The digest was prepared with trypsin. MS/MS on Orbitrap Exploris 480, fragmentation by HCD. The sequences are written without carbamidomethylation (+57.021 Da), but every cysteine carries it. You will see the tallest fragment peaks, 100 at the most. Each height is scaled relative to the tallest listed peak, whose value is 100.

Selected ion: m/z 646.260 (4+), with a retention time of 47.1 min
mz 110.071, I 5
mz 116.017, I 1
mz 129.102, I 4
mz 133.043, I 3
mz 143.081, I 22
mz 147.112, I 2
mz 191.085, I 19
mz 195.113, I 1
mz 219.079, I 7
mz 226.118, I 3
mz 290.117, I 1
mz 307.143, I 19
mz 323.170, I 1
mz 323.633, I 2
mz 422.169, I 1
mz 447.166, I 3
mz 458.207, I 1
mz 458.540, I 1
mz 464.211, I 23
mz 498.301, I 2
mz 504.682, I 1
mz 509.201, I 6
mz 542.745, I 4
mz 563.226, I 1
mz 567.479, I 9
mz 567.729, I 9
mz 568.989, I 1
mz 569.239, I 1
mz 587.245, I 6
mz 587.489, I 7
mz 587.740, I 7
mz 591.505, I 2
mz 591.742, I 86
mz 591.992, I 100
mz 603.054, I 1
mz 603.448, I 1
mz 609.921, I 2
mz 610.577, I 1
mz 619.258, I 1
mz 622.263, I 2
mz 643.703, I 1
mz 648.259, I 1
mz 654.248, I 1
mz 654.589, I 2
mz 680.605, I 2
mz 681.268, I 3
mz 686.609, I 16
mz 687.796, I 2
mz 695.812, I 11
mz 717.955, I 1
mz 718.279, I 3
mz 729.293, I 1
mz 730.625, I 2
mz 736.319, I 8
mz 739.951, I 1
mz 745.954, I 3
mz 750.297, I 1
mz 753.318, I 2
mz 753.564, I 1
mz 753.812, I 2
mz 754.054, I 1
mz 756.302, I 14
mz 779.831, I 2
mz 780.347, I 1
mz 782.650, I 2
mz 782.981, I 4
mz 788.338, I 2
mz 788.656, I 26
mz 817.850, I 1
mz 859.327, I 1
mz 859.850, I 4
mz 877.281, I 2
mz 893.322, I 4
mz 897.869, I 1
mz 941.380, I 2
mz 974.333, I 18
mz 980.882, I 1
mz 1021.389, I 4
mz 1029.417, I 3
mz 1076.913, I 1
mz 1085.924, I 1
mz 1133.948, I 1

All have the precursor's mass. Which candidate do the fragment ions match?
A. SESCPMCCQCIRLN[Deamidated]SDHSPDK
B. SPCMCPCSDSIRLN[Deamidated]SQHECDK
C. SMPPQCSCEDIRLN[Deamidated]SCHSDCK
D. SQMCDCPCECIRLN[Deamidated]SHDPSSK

Option C, SMPPQCSCEDIRLN[Deamidated]SCHSDCK. Tally of matched b and y ions: 1 for A, 2 for B, 20 for C and 2 for D.

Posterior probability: 95%
Assigned peaks: {"591.992": "y(19)^4 M+1", "591.742": "y(19)^4", "788.656": "y(19)^3", "464.211": "y(11)^3", "191.085": "a(2)", "307.143": "y(2)", "756.302": "y(18)^3", "695.812": "y(11)^2", "567.729": "y(18)^4 M+1", "567.479": "y(18)^4", "219.079": "b(2)", "509.201": "y(4)", "110.071": "immonium H", "129.102": "y(1)-18", "893.322": "y(7)", "1021.389": "y(16)^2", "133.043": "immonium C(cam)", "447.166": "y(7)^2", "681.268": "y(16)^3", "753.812": "y(12)^2 M+1", "323.633": "y(5)^2", "147.112": "y(1)", "753.318": "y(12)^2", "498.301": "int(DIRL)", "941.380": "y(15)^2", "422.169": "y(3)", "897.869": "y(14)^2", "323.170": "int(PPQ)", "817.850": "y(13)^2", "290.117": "y(2)-17", "1076.913": "y(17)-17^2", "504.682": "y(8)^2", "1133.948": "y(18)^2"}